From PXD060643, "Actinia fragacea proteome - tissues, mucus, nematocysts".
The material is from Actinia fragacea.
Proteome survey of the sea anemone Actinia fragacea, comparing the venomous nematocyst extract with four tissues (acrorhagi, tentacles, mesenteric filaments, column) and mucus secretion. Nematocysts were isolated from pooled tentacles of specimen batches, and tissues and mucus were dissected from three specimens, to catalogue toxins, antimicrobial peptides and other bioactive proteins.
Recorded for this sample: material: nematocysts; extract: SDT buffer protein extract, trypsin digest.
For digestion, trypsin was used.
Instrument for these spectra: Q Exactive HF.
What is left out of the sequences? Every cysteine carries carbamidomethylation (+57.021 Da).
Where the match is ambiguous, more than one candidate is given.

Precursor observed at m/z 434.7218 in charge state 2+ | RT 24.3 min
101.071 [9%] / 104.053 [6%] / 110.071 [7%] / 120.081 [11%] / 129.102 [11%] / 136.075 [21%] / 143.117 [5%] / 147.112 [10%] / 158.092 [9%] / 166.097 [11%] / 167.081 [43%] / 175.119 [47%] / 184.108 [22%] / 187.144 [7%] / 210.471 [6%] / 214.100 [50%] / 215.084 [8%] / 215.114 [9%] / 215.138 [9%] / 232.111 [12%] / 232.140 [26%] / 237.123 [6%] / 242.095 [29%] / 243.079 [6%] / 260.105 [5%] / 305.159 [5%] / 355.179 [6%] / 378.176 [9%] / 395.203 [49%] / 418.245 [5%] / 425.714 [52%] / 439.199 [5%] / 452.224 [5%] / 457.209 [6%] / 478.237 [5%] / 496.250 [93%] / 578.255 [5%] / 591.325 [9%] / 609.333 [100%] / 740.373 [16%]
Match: QMLTYGR
Reliability: 0.99
Modified residues: none; Precursor error: +2.0 ppm; Matched intensity: 72%; Measured neutral mass: 867.429 Da; Residues the ladder does not order: none
Peak identities:
m/z 175.119: y1
m/z 232.140: y2
m/z 395.203: y3
m/z 496.250: y4
m/z 609.333: y5
m/z 740.373: y6
m/z 260.105: b2
m/z 158.092: y1-NH3
m/z 215.114: y2-NH3
m/z 378.176: y3-NH3
m/z 478.237: y4-H2O
m/z 591.325: y5-H2O
m/z 242.095: b2-H2O
m/z 243.079: b2-NH3
m/z 355.179: b3-H2O
m/z 457.209: b4-NH3
m/z 101.071: a1
m/z 232.111: a2
m/z 425.714: precursor-H2O++
m/z 187.144: LT-CO internal
m/z 215.138: LT internal
m/z 104.053: imm M
m/z 136.075: imm Y